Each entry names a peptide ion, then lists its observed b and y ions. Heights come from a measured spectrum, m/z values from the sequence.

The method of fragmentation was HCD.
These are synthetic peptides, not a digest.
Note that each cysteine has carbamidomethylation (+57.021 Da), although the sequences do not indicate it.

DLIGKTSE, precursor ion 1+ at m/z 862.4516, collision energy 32
148.060: 50 <y1>
229.118: 999 <b2>
235.092: 60 <y2>
336.140: 130 <y3>
342.202: 370 <b3>
399.224: 190 <b4>
464.235: 340 <y4>
521.257: 919 <y5>
527.319: 140 <b5>
628.366: 749 <b6>
634.341: 280 <y6>
715.398: 140 <b7>
747.425: 130 <y7>

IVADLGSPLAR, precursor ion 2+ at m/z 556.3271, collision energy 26
175.119: 30 <y1>
213.160: 430 <b2>
246.156: 10 <y2>
284.197: 90 <b3>
357.219: 10 <y7(2+)>
399.224: 180 <b4>
450.251: 30 <y9(2+)>
456.293: 100 <y4>
499.785: 30 <y10(2+)>
512.308: 80 <b5>
543.325: 100 <y5>
569.329: 30 <b6>
600.346: 519 <y6>
656.361: 20 <b7>
713.430: 170 <y7>
828.457: 240 <y8>
899.495: 999 <y9>
998.563: 70 <y10>

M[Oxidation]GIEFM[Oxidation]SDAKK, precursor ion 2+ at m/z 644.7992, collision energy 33
147.113: 310 <y1>
205.064: 669 <b2>
275.208: 130 <y2>
318.148: 999 <b3>
346.245: 240 <y3>
421.707: 20 <y7(2+)>
447.191: 140 <b4>
461.272: 80 <y4>
486.229: 30 <y8(2+)>
542.771: 70 <y9(2+)>
548.304: 250 <y5>
571.282: 70 <y10(2+)>
594.259: 30 <b5>
695.339: 200 <y6>
842.408: 509 <y7>
971.450: 829 <y8>
1084.534: 90 <y9>
1141.556: 170 <y10>